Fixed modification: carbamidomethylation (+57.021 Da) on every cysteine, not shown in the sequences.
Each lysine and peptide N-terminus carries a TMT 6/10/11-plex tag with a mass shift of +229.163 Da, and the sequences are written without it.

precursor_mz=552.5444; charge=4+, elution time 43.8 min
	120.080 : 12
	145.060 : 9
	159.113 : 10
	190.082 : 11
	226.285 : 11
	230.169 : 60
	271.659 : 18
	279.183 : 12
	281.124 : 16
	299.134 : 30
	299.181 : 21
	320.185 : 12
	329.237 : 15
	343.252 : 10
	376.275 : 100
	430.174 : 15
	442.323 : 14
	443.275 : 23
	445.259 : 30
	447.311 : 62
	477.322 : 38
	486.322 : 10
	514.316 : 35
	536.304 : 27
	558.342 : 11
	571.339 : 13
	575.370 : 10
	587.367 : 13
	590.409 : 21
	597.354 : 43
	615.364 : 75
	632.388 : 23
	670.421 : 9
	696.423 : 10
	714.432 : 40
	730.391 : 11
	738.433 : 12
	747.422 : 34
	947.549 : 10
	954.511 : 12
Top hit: VNATVPSNMMSVN(deam)GQAK (firm)
Calculated mass: 2206.1492 Da | Precursor error: -0.3 ppm | Backbone bonds with an ion: 10 of 16 | Protein: Golgi resident protein GCP60 (ACBD3, Q9H3P7) | Position in protein: 323-339 | Taxon: Homo sapiens | Measured neutral mass: 2206.148 Da | Order taken from the database: P6-V12
Ion assignments: y1 (376.275) | y2 (447.311) | y3 (575.370) | y4 (632.388) | y5 (747.422) | b1 (329.237) | b2 (443.275) | b3 (514.316) | b4 (615.364) | b5 (714.432) | y3-NH3 (558.342) | y5-NH3 (730.391) | b4-H2O (597.354) | b5-H2O (696.423) | a3 (486.322) | a4 (587.367) | internal PSN-H2O (281.124) | internal PSN (299.134) | internal PSNM (430.174) | cleaved tag (230.169)

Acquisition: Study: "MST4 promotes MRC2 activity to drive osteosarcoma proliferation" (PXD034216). Source organism: Homo sapiens. Conditions of this sample: strain: SaOS-2; material: osteosarcoma cells; tmt mix: MST4 overexpression and empty vector control, three replicates each. Digestion was done with trypsin. Instrument: Orbitrap Fusion, HCD.